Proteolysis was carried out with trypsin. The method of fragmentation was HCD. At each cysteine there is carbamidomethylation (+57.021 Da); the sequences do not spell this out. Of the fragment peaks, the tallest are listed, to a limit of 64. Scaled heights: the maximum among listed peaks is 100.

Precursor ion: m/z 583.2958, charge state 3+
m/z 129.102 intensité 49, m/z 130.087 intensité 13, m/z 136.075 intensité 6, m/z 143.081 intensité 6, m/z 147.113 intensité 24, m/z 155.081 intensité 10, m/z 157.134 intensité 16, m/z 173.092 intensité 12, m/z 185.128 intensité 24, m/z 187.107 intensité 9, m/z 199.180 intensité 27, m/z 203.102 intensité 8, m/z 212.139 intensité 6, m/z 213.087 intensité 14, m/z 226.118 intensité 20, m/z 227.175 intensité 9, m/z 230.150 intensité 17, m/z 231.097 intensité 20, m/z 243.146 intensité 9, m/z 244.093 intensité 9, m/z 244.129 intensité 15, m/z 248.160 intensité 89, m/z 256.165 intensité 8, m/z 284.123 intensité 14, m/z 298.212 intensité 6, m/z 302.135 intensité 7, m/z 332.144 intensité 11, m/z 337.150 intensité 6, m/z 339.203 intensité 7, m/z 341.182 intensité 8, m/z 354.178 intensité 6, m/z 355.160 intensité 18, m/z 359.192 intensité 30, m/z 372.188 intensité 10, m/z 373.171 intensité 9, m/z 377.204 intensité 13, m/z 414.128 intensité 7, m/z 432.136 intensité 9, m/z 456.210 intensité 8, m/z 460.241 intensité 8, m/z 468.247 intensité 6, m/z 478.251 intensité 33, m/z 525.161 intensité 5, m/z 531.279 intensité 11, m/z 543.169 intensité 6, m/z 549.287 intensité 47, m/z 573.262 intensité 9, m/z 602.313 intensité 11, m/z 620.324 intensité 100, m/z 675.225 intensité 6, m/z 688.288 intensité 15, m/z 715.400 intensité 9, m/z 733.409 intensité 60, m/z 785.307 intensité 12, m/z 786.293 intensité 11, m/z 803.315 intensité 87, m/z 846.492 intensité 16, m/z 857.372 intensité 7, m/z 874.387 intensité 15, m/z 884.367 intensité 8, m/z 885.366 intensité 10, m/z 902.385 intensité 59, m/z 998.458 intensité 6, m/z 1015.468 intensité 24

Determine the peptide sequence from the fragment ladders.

Precursor m/z 583.2958 at 3+ works out to 1746.866 Da neutral mass.

y ladder, starting at 19.018 for water plus a proton, read from the C-terminus:
y1 147.113: +128.095 = K
y2 248.160: +101.047 = T
y3 377.204: +129.044 = E
y4 478.251: +101.047 = T
y5 549.287: +71.036 = A
y6 620.324: +71.037 = A
y7 733.409: +113.085 = L/I
y8 846.492: +113.083 = L/I
Taking the last y ion from MH+ leaves 901.38 = a gap, not read here

b series, N-terminal end first, starting from the mass of a proton (1.007):
b2 243.146: +242.139 = a gap consistent with E + L/I, or K + N
b3 372.188: +129.042 = E
b(n) 573.262: +201.074 = a gap consistent with N + S
b(n) 688.288: +115.026 = D
b(n) 803.315: +115.027 = D
b(n) 902.385: +99.070 = V
b(n) 1015.468: +113.083 = L/I

Sequence with mass gaps: {242.139}E{201.074}DDVLLAATETK. L stands for leucine or isoleucine, which have the same mass.

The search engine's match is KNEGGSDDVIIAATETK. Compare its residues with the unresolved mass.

- KN: calculated 242.138, observed 242.139
- GGS: calculated 201.075, observed 201.074
The whole peptide comes to 1746.864 Da, against 1746.866 measured.

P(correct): 99%
What each peak is:
m/z 129.102: y1-H2O
m/z 130.087: y1-NH3
m/z 143.081: internal-AA
m/z 147.113: y1
m/z 155.081: internal-AT-H2O
m/z 157.134: internal-IA-CO
m/z 173.092: internal-AT
m/z 185.128: internal-IA
m/z 199.180: internal-II-CO
m/z 203.102: internal-TE-CO
m/z 213.087: internal-TE-H2O
m/z 226.118: b2-NH3
m/z 227.175: internal-II
m/z 230.150: y2-H2O
m/z 231.097: internal-TE
m/z 243.146: b2
m/z 244.093: internal-NE
m/z 244.129: internal-AAT
m/z 248.160: y2
m/z 256.165: internal-IAA
m/z 284.123: internal-ATE-H2O
m/z 298.212: internal-IIA
m/z 302.135: internal-ATE
m/z 332.144: internal-TET
m/z 354.178: b3-H2O
m/z 355.160: b3-NH3
m/z 359.192: y3-H2O
m/z 372.188: b3
m/z 373.171: internal-AATE
m/z 377.204: y3
m/z 460.241: y4-H2O
m/z 478.251: y4
m/z 531.279: y5-H2O
m/z 549.287: y5
m/z 573.262: b6
m/z 602.313: y6-H2O
m/z 620.324: y6
m/z 688.288: b7
m/z 715.400: y7-H2O
m/z 733.409: y7
m/z 785.307: b8-H2O
m/z 786.293: b8-NH3
m/z 803.315: b8
m/z 846.492: y8
m/z 874.387: a9
m/z 884.367: b9-H2O
m/z 885.366: b9-NH3
m/z 902.385: b9
m/z 1015.468: b10